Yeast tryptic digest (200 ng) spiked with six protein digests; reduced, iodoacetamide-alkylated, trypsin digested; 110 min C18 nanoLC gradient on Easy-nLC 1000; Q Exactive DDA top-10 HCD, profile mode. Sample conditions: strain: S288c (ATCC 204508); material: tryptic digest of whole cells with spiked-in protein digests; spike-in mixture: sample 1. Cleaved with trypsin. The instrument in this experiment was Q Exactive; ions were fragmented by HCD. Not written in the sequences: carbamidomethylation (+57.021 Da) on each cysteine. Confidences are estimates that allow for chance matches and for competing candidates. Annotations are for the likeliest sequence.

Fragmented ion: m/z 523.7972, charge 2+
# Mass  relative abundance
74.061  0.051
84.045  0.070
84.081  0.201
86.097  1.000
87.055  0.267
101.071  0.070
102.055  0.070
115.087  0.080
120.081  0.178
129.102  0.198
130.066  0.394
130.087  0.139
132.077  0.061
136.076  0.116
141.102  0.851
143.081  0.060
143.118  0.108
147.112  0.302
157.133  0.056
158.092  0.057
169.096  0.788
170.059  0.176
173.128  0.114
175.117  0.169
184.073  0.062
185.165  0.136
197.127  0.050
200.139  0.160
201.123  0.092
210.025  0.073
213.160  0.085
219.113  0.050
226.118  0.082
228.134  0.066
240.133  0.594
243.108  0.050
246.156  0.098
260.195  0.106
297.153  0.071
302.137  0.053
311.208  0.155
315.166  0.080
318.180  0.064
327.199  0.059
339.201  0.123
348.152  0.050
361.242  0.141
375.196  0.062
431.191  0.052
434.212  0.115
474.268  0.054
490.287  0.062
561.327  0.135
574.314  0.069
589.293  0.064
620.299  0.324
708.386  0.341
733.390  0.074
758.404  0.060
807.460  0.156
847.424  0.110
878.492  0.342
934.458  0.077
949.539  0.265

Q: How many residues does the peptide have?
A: Its length is 10 residues.

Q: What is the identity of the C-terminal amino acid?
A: It is lysine (K).

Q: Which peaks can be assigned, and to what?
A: 147.112 y1, 260.195 y2, 361.242 y3, 490.287 y4, 561.327 y5, 708.386 y6, 807.460 y7, 878.492 y8, 949.539 y9, 169.096 b2, 240.133 b3, 339.201 b4, 129.102 y1-H2O, 130.087 y1-NH3, 141.102 a2, 311.208 a4, 115.087 int(AA-CO), 143.081 int(AA), 219.113 int(FA), 318.180 int(AVF), 348.152 int(FAE), 74.061 T immonium, 84.045 E-H2O immonium, 84.081 K-NH3 immonium, 86.097 L/I immonium, 102.055 E immonium, 120.081 F immonium

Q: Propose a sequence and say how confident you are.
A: PAAVFAETLK (prob. 99%)

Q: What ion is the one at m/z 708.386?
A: The peak at m/z 708.386 is assigned to y6, which represents the last 6 residues (FAETLK), charge 1+.

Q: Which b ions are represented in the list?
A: b2, b3 and b4.